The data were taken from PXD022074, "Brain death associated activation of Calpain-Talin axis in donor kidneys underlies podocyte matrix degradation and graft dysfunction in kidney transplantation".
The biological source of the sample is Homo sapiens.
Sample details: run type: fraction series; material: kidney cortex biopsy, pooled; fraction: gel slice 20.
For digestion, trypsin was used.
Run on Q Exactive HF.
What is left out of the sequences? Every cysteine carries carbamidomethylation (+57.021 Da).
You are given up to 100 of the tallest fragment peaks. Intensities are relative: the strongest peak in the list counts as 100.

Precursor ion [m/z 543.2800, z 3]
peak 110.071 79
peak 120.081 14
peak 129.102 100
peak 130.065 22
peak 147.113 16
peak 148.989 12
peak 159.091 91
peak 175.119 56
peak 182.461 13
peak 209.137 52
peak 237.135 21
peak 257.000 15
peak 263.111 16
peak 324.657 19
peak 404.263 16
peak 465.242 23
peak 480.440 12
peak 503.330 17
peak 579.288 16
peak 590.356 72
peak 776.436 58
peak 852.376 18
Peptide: HVLDNSGEWSVTKR
Probability correct: 99%
Elemental formula: C70H110N22O23; Calculated mass: 1626.8114 Da; Error: +4.1 ppm; Share of listed intensity explained: 71%; Bonds covered: 8 of 13; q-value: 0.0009; Protein's organism: Homo sapiens
Fragment ions: 175.119 = y1; 404.263 = y3; 503.330 = y4; 590.356 = y5; 776.436 = y6; 237.135 = b2; 465.242 = b4; 579.288 = b5; 852.376 = b8; 324.657 = b6-H2O(2+); 209.137 = a2; 110.071 = imm(H); 159.091 = imm(W)